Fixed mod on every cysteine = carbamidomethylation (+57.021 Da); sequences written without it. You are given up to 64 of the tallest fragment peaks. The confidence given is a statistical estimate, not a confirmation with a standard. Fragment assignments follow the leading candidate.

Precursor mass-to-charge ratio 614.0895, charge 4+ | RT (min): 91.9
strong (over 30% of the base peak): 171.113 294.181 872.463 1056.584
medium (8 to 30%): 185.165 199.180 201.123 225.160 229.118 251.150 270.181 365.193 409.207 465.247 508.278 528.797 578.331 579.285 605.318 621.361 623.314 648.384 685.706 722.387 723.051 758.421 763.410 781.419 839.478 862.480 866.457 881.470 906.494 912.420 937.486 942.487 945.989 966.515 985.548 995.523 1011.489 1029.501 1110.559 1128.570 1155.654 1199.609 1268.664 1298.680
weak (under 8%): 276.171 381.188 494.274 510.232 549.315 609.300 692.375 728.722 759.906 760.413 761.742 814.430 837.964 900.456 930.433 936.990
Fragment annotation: 294.18 -> y2 | 409.21 -> y3 | 508.28 -> y4 | 621.36 -> y5 | 758.42 -> y6 | 872.46 -> y7 | 985.55 -> y8 | 1056.58 -> y9 | 528.80 -> y9^2 | 1155.65 -> y10 | 578.33 -> y10^2 | 781.42 -> y14^2 | 837.96 -> y15^2 | 906.49 -> y16^2 | 685.71 -> y19^3 | 728.72 -> y20^3 | 761.74 -> y21^3 | 171.11 -> b2 | 270.18 -> b3 | 1199.61 -> b12 | 1298.68 -> b13 | 276.17 -> y2-H2O | 201.12 -> internal VE-CO | 229.12 -> internal VE | 251.15 -> internal HL | 365.19 -> internal INH | 381.19 -> internal TAAH | 465.25 -> internal HIVD
Proposed sequence: GLVETAAHLGYSVVAINHIVDFK [0.99]
Formula: C113H177N29O32
Precursor mass error: +7.1 ppm
Intensity explained: 59%
Cleavages seen: 16 of 22
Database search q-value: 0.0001
Precursor neutral mass: 2452.329 Da
Order not shown by the fragments: G1-L2, T5-A7, G10-S12, F22-K23

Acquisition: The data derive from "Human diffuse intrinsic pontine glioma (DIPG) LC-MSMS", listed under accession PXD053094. The sample under study is from Homo sapiens. Conditions of this sample: material: anti-Flag immunoprecipitate from whole-cell lysate; extract: Flag affinity pull-down, SDS-PAGE gel bands. The digestion used trypsin. Instrument = Q Exactive HF; fragmentation = HCD.